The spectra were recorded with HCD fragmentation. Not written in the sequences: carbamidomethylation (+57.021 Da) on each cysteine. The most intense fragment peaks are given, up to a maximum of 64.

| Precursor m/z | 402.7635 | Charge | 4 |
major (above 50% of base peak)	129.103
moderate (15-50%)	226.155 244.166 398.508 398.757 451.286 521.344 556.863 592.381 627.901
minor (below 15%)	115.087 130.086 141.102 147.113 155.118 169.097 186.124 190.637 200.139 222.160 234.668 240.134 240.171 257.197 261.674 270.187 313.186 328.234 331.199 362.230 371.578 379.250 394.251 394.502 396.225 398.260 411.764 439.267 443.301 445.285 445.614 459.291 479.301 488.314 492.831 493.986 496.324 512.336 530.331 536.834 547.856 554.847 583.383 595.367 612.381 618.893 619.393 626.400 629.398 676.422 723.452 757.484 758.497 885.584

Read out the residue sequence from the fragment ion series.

The precursor at m/z 402.7635 with charge 4+ has a neutral mass of 1607.025 Da.

y series read C-terminus first; origin at water plus a proton (19.018):
y1 147.113: +128.095 = K
y2 244.166: +97.053 = P
y3 331.199: +87.033 = S
y4 459.291: +128.092 = K
y5 530.331: +71.040 = A
y6 629.398: +99.067 = V
y8 885.584: +256.186 = maybe K + K
Delta (MH+ - last y): 722.45 = a gap of unknown composition

Reading the b ions from the N-terminus, with a proton (1.007) as the start:
b2 257.197: +256.190 = maybe K + K
b ion 496.324: +239.127 = a gap of unknown composition
b ion 723.452: +227.128 = a gap, perhaps A + R, or L/I + N, or Q + V

That gives [256.190 Da][239.127 Da][227.128 Da][256.186 Da]VAKSPK; these steps do not settle the rest.

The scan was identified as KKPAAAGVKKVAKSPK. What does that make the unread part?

KK accounts for the 256.190 gap (calc. 256.190).
PAA accounts for the 239.127 gap (calc. 239.127).
AGV accounts for the 227.128 gap (calc. 227.127).
KK accounts for the 256.186 gap (calc. 256.190).
Whole peptide: calculated 1607.025 Da, measured 1607.025.

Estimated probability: 99%
Peak assignments: 129.103 is b2^2, 451.286 is y14^3, 398.508 is prec-NH3^4, 226.155 is y2-H2O, 398.757 is prec-NH3^4 M+1, 521.344 is y10^2, 556.863 is y11^2, 627.901 is y13^2, 244.166 is y2, 592.381 is y12^2, 629.398 is y6, 169.097 is int. PA, 530.331 is y5, 331.199 is y3, 141.102 is int. PA-CO, 676.422 is y14^2, 493.986 is y15^3, 443.301 is y8^2, 240.134 is int. PAA, 147.113 is y1, 371.578 is y11^3, 240.171 is b2-NH3, 512.336 is y10-H2O^2, 130.086 is y1-NH3, 496.324 is b5, 257.197 is b2, 379.250 is y7^2, 398.260 is prec-H2O^4, 200.139 is int. AK, 723.452 is b8, 547.856 is y11-H2O^2, 492.831 is y9^2, 459.291 is y4, 362.230 is b8^2, 619.393 is y13-NH3^2, 618.893 is y13-H2O^2, 479.301 is b5-NH3, 885.584 is y8, 313.186 is y3-H2O